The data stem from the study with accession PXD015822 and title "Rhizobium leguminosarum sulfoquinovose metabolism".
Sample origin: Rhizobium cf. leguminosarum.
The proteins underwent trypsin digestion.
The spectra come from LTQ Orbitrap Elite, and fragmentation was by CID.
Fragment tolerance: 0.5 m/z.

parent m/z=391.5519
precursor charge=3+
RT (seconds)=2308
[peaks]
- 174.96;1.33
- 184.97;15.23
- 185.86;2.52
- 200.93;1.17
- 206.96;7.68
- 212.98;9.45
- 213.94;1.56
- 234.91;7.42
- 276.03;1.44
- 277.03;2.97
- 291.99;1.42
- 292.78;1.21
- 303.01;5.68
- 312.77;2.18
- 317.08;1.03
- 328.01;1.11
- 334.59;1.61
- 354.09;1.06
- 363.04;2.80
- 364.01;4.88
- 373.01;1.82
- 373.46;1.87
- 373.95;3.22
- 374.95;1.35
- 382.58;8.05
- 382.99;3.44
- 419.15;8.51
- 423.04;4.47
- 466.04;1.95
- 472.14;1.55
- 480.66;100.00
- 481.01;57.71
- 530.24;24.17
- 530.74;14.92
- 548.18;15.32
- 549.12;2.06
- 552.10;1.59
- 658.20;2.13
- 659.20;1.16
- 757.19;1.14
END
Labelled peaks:
y7²⁺	480.66
y8²⁺ +V	530.24
b2 +IV	212.98
a2	184.97
Top candidate: IVDQIWDKR
Certainty: toss-up
Runners-up: LVDQIWDKR, toss-up
Precursor neutral mass: 1171.634 Da